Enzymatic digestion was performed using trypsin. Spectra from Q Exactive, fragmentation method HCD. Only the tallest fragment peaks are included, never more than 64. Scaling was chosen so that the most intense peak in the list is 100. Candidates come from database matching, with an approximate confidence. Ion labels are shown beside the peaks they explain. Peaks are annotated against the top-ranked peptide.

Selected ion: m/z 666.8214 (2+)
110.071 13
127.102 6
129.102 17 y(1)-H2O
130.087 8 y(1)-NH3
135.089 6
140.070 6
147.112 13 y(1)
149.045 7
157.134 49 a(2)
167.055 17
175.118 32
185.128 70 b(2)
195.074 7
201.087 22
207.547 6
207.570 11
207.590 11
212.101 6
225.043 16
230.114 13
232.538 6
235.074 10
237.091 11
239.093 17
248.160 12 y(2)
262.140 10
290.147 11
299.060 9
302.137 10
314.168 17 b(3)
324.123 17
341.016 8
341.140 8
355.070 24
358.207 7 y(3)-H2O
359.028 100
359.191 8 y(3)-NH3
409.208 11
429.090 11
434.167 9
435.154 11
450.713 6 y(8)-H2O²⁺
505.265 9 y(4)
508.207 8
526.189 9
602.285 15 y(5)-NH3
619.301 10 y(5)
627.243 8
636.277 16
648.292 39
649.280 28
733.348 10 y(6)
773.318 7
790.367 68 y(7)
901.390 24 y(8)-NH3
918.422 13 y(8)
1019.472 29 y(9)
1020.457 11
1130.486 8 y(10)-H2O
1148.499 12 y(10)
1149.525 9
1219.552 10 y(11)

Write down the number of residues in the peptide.
A total of 12 residues.

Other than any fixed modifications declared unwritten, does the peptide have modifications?
The answer is no.

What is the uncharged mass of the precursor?
Computed: 1331.628 Da. Method: (m/z − 1.00728) × 2.

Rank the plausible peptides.
IAETQGNNEQTK [99%]

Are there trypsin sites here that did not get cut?
None were missed.

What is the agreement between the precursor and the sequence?
m/z calculated: 666.8231. Resulting error: -2.6 ppm.

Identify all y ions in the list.
y1, y2, y4, y5, y6, y7, y8, y9, y10 and y11.